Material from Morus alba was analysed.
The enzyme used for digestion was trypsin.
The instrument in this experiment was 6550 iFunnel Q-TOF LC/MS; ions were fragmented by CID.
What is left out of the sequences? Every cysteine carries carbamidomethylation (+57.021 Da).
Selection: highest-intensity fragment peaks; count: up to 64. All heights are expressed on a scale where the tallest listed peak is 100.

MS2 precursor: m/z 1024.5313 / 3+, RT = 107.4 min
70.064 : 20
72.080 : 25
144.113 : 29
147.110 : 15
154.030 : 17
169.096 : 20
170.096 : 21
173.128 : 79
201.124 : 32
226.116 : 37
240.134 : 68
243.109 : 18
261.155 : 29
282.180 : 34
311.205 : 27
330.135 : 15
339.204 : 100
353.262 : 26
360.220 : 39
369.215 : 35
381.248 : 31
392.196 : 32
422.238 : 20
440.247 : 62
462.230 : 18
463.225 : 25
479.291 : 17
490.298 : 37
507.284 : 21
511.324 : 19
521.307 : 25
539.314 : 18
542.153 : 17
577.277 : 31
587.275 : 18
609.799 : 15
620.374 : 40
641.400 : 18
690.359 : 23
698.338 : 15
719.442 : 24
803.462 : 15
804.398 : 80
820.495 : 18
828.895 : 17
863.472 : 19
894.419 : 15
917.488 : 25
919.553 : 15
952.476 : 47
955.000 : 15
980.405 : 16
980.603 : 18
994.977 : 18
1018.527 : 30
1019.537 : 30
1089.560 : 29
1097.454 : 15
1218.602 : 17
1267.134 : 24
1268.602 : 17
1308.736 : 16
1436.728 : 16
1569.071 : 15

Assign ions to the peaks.
y(1) 147.11 | y(2) 261.16 | y(3) 392.20 | y(4) 463.23 | y(5) 577.28 | y(6) 690.36 | y(7) 804.40 | y(8) 917.49 | y(9) 1018.53 | y(10) 1089.56 | y(11) 1218.60 | y(11)^2 609.80 | y(24)^2 1267.13 | b(2) 201.12 | b(4) 369.22 | b(5) 440.25 | b(6) 539.31 | b(9) 820.50 | b(10) 919.55 | y(17)-H2O^2 894.42 | y(19)-NH3^2 994.98 | b(5)-H2O 422.24 | b(6)-H2O 521.31 | a(2) 173.13 | a(6) 511.32 | int. PA 169.10 | int. PAA 240.13 | int. GGQ 243.11 | int. PAI 282.18 | int. VPAI 381.25 | int. PAIVFL 641.40 | immonium P 70.06 | immonium V 72.08 | y(9)+i 1019.54

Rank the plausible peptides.
TVPAAVPAIVFLSGGQSEEEATLNLNAMNK
Reliability: 99%

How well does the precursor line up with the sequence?
Using the theoretical m/z of 1024.5288, one obtains an error of +2.5 ppm.